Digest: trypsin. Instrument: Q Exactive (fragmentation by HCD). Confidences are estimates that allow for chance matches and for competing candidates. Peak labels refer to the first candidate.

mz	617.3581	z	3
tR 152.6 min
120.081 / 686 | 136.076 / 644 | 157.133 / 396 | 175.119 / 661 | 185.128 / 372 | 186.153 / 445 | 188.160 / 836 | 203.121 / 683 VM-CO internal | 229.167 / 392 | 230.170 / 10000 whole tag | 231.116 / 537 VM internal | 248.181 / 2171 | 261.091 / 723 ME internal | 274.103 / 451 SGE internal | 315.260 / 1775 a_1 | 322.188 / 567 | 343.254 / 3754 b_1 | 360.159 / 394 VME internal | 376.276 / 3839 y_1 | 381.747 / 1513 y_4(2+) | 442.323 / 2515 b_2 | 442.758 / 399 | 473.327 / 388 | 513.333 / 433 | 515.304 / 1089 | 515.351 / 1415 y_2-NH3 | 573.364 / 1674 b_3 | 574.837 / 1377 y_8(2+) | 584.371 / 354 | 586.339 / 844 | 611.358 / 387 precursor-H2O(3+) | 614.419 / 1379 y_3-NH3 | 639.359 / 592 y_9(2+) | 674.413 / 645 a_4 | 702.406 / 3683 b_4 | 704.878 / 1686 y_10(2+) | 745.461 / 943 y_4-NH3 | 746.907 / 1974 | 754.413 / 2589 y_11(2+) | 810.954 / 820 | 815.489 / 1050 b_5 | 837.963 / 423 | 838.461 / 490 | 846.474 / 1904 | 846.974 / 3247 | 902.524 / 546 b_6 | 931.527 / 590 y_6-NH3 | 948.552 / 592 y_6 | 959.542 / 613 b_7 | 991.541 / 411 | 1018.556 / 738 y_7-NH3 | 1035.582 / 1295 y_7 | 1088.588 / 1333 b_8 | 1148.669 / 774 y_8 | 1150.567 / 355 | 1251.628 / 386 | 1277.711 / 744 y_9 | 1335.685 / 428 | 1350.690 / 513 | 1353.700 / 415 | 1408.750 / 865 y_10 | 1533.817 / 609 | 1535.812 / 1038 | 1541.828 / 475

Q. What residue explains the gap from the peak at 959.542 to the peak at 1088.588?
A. Here the gap is 129.046, a match for glutamate (E) with its residue mass of 129.043.

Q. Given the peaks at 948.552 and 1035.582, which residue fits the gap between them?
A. The difference is 87.030, which corresponds to serine (S), residue mass 87.032.

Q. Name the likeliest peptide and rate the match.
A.
- (+229.16)-LVMELSGEMVRK(+229.16) (99%)

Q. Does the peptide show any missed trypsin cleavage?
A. 1, C-terminal to R11.

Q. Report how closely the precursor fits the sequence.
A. The mass error is -2.5 ppm, as the calculated m/z is 617.3596.